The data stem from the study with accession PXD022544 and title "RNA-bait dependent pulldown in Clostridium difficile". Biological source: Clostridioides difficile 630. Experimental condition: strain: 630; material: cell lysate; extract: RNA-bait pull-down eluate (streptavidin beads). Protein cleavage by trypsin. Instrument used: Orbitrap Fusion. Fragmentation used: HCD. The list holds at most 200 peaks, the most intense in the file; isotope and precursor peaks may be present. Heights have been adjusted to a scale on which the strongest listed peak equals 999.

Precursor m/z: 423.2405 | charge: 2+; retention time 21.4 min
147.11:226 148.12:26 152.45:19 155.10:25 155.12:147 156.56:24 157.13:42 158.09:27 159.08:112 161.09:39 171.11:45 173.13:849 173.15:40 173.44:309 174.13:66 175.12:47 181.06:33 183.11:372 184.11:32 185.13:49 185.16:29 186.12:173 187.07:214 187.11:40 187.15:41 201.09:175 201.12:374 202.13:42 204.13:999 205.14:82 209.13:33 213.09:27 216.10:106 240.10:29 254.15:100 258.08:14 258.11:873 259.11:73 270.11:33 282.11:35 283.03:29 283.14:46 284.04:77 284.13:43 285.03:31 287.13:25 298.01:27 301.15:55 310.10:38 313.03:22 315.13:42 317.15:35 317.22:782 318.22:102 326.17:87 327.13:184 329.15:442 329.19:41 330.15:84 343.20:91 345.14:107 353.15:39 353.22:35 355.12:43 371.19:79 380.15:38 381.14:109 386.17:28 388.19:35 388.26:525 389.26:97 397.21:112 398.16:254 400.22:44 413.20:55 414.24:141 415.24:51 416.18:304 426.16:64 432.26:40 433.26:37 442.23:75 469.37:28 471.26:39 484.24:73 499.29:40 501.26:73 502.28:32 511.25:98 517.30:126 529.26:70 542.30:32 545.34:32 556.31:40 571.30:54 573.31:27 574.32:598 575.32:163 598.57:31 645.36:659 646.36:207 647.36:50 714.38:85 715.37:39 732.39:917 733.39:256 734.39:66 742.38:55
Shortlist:
1. LSAGEALGK (high)
PTMs: none; Precursor error: +1.2 ppm; Explained intensity: 75%; Organism: Clostridioides difficile
Peak assignments: 147.11 is y1 | 148.12 is y1 iso1 | 157.13 is int AL-CO | 159.08 is int SA | 171.11 is int LG | 173.13 is a2 | 174.13 is a2 iso1 | 183.11 is b2-H2O | 184.11 is b2-H2O iso1 | 185.13 is int AL | 186.12 is y2-H2O | 187.07 is int GE | 187.11 is y2-NH3 | 201.09 is int EA | 201.12 is b2 | 202.13 is b2 iso1 | 204.13 is y2 | 205.14 is y2 iso1 | 216.10 is int SAG | 240.10 is int AGE-H2O | 254.15 is b3-H2O | 258.11 is int AGE | 259.11 is int AGE iso1 | 317.22 is y3 | 318.22 is y3 iso1 | 329.15 is int AGEA | 330.15 is int AGEA iso1 | 345.14 is int SAGE | 371.19 is int GEAL | 388.26 is y4 | 389.26 is y4 iso1 | 414.24 is p-H2O++ | 499.29 is y5-H2O | 511.25 is b6-H2O | 517.30 is y5 | 529.26 is b6 | 556.31 is y6-H2O | 574.32 is y6 | 575.32 is y6 iso1 | 645.36 is y7 | 646.36 is y7 iso1 | 647.36 is y7 iso2 | 714.38 is y8-H2O | 715.37 is y8-NH3 | 732.39 is y8 | 733.39 is y8 iso1 | 734.39 is y8 iso2